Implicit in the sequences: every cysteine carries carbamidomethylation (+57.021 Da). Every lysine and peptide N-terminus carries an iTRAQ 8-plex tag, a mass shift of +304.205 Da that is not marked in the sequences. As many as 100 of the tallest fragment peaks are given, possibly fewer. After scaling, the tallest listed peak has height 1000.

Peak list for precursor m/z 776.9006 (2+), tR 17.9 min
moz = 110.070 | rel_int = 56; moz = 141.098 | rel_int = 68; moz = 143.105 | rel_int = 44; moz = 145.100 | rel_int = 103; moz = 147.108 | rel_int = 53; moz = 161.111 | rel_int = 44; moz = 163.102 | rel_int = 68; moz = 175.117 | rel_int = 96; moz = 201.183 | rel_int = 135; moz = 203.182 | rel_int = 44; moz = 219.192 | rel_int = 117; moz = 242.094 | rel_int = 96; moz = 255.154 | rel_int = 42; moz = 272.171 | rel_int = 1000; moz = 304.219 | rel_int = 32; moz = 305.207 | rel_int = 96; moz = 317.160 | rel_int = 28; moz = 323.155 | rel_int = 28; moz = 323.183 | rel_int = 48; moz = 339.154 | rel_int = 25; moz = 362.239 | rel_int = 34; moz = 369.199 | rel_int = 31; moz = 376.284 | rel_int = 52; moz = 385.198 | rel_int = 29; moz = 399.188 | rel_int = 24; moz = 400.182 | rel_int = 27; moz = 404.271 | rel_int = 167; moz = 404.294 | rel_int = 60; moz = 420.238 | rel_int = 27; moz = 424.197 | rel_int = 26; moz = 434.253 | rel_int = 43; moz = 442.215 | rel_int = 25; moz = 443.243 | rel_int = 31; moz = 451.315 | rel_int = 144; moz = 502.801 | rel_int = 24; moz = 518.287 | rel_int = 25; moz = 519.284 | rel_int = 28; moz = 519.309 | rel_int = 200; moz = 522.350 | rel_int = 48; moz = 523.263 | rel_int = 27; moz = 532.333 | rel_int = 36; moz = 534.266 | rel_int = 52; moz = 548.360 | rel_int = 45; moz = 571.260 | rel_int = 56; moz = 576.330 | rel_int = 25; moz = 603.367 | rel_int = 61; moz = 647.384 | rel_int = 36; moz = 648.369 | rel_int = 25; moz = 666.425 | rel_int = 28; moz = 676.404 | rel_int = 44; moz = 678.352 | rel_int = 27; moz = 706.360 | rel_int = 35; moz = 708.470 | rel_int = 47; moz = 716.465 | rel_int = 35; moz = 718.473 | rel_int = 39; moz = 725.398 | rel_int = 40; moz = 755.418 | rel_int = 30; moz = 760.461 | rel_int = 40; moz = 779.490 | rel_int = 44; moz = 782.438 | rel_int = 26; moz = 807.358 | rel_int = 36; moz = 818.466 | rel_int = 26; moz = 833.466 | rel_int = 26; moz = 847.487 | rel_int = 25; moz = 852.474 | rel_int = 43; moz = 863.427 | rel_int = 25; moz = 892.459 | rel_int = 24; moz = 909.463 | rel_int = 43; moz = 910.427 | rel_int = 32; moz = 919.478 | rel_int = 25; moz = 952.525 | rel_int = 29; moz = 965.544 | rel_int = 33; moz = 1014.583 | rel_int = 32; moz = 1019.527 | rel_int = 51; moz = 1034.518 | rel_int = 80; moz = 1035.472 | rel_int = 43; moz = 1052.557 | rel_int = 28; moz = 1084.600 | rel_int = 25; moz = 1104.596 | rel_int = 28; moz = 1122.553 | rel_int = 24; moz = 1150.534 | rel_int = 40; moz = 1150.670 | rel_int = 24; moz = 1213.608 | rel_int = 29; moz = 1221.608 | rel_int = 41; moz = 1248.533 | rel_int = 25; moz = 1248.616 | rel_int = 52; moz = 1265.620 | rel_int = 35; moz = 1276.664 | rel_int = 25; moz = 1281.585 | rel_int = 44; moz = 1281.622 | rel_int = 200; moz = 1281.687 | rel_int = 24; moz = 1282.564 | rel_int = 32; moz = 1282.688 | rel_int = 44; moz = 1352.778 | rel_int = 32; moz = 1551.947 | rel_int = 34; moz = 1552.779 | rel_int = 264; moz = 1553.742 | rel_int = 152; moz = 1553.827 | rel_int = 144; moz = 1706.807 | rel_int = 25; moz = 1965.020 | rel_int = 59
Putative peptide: VN[+0.9840]GAISGDFDPR - highly likely, 95%
Modified residues: deamidation on N2; Elemental formula: C60[13C]7H105N18[15N]O23; Theoretical neutral mass: 1551.7836 Da; Explained intensity: 33%; Bond coverage: 7 of 11; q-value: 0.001
Peak identities:
175.117  y1
272.171  y2
376.284  a1
519.309  b2
534.266  y4
576.330  b3
760.461  b5
847.487  b6
1019.527  b8
1281.622  b10
1552.779  prec

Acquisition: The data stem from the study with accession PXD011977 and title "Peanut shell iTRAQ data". The analysed material came from Arachis hypogaea. Sample conditions: run type: fraction series; material: shell; extract: high-pH reversed-phase peptide fraction; itraq channels: mixed treatment conditions. Proteins were subjected to digestion with trypsin. MS instrument: TripleTOF 5600.